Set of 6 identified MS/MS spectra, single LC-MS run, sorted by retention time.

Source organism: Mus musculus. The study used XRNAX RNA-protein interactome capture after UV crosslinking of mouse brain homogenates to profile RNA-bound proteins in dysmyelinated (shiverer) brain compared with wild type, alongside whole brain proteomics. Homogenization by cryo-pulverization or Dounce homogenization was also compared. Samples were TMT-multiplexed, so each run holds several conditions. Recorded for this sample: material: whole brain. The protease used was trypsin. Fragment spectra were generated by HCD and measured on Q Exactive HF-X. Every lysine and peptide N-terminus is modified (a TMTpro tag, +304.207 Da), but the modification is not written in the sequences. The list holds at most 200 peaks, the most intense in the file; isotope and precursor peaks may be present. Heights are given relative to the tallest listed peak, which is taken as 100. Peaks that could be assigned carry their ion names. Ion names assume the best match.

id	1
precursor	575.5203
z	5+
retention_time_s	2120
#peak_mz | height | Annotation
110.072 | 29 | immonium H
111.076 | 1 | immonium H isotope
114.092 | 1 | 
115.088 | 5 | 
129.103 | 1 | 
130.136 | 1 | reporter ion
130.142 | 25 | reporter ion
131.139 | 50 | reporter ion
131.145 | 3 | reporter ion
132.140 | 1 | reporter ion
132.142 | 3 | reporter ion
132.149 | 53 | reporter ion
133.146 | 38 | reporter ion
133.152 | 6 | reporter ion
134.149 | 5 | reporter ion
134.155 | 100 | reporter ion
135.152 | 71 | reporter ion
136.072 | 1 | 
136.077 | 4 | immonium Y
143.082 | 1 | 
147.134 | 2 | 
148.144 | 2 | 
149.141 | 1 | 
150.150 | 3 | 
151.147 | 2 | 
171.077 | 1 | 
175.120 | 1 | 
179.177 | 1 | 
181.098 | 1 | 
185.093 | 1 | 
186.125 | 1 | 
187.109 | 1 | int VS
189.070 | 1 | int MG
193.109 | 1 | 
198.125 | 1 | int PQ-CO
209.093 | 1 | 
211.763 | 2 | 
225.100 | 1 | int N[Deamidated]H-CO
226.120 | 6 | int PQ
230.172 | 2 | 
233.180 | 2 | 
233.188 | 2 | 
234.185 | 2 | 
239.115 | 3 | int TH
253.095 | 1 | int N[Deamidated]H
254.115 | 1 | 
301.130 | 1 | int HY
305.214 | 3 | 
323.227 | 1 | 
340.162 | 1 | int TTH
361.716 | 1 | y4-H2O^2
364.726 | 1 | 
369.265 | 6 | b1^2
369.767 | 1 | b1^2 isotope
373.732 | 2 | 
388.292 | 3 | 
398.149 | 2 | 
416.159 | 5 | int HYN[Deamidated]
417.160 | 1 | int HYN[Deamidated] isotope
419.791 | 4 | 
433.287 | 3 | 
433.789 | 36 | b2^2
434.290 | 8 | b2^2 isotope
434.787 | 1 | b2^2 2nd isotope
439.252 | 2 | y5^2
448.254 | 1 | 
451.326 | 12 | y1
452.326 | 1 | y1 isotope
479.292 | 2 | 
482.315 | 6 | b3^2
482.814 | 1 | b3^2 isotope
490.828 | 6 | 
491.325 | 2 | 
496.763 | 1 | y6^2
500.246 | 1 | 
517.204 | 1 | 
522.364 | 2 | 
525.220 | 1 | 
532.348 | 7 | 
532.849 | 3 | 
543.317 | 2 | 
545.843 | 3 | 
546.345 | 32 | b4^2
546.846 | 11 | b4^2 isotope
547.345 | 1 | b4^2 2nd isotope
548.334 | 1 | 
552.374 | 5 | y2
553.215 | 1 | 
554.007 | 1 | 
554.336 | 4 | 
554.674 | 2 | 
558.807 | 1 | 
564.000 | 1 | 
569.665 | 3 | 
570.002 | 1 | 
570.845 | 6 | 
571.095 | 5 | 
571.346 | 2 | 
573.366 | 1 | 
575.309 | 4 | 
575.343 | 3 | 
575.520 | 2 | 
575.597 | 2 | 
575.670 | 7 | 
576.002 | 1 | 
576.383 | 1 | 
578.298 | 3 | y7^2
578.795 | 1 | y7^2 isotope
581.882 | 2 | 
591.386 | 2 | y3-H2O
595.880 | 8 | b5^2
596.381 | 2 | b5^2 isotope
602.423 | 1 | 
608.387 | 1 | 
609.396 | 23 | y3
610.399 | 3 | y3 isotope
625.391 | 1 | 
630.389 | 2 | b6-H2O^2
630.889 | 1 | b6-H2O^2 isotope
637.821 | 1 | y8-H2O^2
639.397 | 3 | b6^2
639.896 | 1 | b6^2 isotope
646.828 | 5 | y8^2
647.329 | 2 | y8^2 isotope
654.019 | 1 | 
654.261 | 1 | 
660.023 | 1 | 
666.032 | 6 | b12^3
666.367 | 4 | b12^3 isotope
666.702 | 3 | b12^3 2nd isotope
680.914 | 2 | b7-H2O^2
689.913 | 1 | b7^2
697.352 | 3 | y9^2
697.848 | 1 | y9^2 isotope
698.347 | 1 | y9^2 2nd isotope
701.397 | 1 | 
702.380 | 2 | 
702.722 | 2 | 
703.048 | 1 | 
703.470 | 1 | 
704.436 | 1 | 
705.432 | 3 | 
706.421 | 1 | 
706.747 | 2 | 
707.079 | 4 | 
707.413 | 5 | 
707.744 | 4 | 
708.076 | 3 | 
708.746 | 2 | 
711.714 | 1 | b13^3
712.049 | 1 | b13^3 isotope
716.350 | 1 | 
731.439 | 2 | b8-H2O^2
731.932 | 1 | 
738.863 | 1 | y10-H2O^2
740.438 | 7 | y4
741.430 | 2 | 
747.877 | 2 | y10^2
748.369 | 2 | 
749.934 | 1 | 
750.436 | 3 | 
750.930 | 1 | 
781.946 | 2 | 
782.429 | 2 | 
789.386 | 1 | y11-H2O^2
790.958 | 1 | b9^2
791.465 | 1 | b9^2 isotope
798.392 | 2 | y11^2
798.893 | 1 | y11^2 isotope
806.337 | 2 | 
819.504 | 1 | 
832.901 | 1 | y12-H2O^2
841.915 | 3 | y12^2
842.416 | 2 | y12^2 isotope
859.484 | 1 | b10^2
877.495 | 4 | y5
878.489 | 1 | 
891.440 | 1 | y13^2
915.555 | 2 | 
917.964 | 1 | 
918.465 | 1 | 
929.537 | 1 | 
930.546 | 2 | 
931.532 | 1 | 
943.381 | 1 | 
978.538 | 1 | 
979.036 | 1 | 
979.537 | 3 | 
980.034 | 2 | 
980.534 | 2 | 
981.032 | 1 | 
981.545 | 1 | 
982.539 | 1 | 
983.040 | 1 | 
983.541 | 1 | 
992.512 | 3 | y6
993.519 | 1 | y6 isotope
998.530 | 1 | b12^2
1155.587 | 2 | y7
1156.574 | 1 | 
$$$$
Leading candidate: KEPQVSTTTHYN[Deamidated]HMGTK at M+1
Assignment confidence: 90%

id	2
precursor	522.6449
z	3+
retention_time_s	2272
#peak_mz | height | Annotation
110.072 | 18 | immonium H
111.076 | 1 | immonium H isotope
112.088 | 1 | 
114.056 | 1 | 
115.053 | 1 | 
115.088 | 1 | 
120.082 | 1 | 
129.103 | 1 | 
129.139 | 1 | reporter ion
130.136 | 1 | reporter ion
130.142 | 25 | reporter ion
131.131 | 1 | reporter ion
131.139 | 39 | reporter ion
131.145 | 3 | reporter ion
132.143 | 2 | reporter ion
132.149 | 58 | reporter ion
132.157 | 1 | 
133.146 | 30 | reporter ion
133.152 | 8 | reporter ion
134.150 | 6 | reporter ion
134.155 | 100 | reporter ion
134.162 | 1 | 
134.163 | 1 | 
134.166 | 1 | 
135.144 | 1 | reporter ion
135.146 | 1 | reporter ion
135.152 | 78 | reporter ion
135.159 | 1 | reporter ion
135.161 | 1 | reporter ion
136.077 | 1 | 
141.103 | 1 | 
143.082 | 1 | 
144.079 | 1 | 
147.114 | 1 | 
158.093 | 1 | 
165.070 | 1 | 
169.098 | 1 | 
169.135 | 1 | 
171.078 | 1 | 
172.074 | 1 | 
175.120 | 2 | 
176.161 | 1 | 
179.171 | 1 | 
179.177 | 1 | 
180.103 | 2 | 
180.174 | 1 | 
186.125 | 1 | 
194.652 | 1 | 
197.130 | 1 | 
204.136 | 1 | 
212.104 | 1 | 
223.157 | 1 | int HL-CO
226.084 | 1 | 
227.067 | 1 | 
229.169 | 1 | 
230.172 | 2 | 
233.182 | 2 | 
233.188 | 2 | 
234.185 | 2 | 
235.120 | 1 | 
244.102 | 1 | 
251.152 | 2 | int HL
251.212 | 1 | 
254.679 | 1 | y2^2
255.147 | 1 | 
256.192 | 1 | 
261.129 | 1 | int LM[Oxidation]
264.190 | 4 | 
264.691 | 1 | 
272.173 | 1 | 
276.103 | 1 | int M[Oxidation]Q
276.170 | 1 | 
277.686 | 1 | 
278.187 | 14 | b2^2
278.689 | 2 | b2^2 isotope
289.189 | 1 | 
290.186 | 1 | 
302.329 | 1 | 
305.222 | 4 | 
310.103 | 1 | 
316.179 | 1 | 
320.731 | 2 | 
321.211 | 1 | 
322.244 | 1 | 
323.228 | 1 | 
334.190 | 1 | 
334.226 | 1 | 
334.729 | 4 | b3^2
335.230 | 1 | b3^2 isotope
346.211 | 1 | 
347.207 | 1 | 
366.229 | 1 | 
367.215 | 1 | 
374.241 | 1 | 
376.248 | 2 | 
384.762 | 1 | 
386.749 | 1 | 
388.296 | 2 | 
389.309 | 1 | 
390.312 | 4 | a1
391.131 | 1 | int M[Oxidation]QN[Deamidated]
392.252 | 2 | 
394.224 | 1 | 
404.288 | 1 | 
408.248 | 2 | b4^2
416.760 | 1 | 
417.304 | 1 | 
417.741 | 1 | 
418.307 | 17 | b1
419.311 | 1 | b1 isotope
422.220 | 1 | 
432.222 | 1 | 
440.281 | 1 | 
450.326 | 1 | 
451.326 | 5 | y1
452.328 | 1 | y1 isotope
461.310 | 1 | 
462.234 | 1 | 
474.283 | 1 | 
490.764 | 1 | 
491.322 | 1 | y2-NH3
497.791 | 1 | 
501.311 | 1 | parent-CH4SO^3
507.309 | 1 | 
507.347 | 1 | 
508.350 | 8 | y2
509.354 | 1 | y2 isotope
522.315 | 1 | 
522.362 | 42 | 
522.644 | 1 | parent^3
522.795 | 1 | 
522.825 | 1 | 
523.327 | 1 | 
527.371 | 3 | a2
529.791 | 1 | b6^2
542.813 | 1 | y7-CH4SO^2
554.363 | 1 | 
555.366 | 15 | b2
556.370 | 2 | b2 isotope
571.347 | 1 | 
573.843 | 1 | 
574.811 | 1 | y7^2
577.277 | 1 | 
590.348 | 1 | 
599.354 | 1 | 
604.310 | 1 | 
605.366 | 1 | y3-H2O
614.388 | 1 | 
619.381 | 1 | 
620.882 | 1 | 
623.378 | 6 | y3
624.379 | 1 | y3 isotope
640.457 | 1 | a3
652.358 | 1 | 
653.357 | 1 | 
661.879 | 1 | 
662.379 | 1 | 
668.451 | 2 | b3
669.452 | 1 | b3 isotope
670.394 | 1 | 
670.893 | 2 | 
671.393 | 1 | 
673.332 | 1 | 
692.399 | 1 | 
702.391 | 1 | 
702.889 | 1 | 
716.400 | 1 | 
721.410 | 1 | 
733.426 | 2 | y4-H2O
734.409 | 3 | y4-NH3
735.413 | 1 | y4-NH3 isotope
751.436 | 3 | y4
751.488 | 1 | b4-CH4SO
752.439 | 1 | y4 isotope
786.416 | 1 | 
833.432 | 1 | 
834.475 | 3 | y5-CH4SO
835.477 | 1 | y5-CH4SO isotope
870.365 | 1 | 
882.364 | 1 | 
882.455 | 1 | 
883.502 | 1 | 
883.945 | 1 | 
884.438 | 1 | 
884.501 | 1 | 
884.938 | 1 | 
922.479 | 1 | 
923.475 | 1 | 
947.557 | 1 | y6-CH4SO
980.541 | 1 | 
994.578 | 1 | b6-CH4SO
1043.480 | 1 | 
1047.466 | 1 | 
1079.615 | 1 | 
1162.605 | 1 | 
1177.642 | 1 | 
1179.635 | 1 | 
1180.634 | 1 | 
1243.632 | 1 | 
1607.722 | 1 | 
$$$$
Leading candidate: IHLM[Oxidation]QN[Deamidated]GK
Assignment confidence: 99%

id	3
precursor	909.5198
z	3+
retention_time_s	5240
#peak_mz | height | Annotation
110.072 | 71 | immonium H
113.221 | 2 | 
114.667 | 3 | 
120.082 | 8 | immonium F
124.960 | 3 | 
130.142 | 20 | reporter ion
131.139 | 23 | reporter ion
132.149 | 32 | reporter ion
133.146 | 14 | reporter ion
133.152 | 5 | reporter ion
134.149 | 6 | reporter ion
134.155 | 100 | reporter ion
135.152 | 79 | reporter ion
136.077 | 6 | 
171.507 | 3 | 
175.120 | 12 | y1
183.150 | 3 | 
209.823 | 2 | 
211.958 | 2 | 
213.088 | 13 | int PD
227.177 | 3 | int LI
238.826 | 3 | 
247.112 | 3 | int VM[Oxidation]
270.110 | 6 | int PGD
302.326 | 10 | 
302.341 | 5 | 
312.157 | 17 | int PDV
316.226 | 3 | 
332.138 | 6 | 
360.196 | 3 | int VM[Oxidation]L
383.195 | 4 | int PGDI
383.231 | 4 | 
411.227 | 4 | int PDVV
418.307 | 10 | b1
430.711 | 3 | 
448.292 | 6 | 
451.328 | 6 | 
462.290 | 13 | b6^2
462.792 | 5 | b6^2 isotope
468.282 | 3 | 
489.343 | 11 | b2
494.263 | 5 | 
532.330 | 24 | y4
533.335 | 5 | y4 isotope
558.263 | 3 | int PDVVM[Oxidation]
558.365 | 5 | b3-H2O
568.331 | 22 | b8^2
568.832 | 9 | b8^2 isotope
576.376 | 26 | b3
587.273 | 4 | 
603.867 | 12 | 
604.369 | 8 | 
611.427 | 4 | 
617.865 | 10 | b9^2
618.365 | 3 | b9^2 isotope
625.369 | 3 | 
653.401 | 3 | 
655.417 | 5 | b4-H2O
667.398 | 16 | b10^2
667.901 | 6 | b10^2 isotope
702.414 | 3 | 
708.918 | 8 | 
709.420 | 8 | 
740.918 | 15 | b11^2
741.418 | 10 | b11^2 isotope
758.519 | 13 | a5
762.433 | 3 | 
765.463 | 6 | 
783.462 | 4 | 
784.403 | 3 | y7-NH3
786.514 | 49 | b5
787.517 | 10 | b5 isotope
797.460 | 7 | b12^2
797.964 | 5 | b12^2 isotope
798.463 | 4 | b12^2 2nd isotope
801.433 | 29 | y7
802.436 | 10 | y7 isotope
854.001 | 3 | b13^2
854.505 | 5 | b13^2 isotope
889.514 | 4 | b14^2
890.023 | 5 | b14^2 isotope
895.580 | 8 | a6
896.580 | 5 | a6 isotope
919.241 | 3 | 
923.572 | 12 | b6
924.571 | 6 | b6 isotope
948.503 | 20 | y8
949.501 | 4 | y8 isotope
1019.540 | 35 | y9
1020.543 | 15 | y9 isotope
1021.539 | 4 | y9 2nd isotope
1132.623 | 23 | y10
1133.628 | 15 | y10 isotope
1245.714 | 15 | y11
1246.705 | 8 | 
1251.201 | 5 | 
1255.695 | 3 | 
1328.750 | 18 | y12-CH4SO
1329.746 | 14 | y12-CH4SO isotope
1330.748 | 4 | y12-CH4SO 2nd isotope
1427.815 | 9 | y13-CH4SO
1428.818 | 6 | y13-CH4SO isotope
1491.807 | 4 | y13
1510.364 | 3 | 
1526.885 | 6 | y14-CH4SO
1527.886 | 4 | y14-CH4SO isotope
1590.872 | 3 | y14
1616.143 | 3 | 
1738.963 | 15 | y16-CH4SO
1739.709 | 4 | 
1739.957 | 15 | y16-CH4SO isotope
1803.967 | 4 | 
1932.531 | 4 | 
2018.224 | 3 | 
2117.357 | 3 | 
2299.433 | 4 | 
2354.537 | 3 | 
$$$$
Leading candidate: LASPIHPDVVM[Oxidation]LIAFPGDILMR at M+1
Assignment confidence: 99%

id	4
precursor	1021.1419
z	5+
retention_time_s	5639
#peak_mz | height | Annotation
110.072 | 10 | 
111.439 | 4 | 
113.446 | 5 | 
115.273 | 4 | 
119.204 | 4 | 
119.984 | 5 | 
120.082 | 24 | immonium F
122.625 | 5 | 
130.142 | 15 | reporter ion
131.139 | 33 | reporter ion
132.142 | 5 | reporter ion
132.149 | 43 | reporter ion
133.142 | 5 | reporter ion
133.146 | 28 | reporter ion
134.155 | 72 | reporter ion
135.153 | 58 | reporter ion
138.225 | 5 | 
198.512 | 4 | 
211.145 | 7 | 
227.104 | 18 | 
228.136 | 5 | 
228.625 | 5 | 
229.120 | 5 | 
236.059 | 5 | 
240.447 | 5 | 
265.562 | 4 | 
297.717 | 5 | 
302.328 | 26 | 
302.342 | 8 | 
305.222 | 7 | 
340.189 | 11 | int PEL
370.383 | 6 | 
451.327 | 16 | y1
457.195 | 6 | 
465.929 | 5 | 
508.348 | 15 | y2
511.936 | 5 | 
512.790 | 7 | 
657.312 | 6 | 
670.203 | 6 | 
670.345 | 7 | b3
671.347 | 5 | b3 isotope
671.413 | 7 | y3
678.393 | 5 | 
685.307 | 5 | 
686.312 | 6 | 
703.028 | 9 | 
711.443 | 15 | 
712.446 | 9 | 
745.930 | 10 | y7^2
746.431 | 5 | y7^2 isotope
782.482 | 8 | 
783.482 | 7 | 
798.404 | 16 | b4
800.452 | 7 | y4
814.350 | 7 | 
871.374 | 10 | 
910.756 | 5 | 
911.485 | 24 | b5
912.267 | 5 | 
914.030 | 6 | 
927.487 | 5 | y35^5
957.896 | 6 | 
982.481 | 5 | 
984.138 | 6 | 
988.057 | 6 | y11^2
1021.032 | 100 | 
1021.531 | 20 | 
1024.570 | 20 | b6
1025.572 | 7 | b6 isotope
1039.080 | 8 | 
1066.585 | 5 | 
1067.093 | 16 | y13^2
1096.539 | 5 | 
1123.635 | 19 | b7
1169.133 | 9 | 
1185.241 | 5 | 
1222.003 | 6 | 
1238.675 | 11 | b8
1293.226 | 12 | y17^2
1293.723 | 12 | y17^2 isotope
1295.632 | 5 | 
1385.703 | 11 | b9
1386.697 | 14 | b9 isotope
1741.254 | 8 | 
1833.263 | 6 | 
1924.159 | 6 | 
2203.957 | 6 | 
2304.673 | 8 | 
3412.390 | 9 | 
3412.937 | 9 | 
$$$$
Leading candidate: YSDQLIVDM[Oxidation]PTEDAELDLFPELIGTEEIIKEEEYGK at M+1
Assignment confidence: 90%

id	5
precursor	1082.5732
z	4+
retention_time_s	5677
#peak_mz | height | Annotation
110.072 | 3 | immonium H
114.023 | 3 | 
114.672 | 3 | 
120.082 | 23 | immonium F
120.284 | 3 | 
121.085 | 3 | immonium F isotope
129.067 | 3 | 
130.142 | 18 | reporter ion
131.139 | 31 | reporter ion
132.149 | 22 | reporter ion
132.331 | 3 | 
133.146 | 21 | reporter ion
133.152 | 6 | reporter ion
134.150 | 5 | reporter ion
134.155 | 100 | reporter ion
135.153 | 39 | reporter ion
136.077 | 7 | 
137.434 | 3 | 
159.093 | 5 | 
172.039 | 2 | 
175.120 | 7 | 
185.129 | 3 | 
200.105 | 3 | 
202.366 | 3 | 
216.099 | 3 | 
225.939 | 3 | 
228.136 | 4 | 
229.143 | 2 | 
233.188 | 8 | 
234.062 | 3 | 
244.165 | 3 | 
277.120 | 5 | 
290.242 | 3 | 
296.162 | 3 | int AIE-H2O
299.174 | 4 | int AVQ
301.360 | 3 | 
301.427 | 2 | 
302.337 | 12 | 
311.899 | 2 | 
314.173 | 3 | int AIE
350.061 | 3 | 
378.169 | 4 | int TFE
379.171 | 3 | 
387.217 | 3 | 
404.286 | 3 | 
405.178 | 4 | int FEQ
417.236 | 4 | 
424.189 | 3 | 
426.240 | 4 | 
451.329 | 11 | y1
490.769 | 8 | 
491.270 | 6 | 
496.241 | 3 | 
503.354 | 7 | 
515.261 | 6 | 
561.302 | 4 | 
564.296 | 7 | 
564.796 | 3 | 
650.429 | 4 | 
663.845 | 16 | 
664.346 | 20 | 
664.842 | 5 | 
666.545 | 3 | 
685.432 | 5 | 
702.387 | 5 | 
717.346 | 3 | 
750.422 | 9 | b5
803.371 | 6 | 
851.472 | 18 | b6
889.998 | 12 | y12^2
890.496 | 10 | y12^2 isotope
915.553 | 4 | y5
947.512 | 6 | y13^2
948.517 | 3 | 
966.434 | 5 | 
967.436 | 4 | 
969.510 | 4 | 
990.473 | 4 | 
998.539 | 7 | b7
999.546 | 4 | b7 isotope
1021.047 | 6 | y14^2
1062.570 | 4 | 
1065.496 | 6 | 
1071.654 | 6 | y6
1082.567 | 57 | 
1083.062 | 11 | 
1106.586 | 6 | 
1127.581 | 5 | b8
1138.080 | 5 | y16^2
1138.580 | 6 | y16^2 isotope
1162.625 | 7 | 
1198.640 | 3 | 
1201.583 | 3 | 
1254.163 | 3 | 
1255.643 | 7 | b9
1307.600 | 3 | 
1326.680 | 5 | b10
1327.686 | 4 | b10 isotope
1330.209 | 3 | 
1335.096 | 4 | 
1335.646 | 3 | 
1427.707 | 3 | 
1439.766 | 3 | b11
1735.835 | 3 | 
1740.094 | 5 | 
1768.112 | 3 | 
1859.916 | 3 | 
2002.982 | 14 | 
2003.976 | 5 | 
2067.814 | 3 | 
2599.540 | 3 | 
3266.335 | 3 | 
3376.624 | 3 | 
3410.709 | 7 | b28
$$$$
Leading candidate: GMGTVTFEQAIEAVQAISM[Oxidation]FN[Deamidated]GQFLFDRPMHVK at M+2
Assignment confidence: 90%

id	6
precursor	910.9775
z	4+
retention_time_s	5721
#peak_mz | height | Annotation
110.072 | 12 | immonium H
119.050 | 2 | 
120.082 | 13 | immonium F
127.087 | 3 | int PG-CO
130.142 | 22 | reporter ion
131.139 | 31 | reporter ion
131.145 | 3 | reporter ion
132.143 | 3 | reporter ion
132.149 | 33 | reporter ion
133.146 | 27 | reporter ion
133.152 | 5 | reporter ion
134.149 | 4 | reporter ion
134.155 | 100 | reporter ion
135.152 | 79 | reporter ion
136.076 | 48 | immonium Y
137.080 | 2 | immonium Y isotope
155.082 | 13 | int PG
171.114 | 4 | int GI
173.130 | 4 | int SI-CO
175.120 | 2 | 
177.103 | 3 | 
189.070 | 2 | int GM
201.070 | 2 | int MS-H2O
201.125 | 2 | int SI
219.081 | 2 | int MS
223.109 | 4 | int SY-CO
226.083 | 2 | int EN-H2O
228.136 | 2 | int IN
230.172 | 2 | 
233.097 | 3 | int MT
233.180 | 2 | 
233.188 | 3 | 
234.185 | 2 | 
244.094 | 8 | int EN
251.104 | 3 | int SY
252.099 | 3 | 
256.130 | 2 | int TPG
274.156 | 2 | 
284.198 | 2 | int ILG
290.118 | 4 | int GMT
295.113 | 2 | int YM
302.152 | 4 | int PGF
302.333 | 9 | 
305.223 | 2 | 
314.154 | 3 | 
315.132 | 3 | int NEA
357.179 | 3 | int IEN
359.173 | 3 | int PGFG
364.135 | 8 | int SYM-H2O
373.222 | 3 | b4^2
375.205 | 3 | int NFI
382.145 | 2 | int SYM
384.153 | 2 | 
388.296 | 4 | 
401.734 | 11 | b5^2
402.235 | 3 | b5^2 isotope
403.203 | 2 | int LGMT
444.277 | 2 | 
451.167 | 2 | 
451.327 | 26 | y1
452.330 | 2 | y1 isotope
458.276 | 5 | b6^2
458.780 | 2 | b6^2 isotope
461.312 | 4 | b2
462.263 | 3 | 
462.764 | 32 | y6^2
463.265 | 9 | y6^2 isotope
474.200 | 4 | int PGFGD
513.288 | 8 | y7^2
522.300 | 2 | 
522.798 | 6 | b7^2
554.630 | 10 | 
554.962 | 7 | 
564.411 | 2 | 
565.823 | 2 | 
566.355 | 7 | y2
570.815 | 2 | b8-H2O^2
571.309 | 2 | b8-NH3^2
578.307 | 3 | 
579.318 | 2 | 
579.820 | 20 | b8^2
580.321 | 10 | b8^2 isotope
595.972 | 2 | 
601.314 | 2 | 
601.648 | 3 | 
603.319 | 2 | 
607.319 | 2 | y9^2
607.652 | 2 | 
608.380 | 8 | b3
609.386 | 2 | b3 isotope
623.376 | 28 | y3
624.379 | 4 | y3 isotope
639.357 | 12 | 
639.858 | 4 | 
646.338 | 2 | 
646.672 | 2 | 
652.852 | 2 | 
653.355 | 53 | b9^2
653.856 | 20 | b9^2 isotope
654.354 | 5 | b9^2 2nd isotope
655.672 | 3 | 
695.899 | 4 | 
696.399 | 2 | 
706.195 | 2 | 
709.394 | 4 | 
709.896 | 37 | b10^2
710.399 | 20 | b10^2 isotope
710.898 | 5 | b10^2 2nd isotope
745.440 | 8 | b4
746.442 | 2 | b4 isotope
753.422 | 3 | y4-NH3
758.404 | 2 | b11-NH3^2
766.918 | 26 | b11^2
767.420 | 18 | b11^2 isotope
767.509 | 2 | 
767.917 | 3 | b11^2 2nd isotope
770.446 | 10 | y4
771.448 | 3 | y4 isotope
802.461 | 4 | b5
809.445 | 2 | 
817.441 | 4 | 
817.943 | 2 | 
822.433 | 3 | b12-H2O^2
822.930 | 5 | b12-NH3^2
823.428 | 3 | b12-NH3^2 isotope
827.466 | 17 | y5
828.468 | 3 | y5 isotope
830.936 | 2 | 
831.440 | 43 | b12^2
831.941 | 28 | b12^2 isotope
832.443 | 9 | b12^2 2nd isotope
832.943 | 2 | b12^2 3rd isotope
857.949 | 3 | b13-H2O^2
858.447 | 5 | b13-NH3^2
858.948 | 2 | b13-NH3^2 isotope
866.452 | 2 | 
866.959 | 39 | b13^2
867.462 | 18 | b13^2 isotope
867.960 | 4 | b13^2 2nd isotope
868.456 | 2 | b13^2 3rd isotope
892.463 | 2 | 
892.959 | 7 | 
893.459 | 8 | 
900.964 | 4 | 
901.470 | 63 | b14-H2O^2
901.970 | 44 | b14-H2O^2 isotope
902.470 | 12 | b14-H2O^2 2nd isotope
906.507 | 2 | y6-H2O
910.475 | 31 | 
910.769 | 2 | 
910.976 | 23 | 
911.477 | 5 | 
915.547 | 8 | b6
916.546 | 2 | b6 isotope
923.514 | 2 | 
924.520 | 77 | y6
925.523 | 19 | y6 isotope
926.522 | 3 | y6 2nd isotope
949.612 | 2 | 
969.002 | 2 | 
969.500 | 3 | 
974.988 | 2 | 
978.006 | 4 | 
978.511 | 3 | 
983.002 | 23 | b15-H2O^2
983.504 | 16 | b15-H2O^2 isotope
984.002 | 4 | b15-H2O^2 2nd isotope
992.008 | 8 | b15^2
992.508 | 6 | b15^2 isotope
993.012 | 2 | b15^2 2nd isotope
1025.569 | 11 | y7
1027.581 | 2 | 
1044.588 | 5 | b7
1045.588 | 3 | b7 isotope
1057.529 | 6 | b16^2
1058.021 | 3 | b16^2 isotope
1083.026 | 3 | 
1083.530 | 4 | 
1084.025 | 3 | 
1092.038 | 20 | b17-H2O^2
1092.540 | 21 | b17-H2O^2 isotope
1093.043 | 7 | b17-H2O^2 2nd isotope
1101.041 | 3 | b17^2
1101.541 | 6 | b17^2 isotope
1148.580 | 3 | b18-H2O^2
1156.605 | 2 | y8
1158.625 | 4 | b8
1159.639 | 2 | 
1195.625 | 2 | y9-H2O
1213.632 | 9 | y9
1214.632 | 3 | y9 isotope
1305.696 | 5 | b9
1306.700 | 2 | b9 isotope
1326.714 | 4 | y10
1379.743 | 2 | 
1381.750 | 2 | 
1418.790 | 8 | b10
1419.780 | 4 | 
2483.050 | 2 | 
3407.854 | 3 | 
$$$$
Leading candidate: GVFHGIENFINEASYMSILGMTPGFGDK at M+1
Assignment confidence: 99%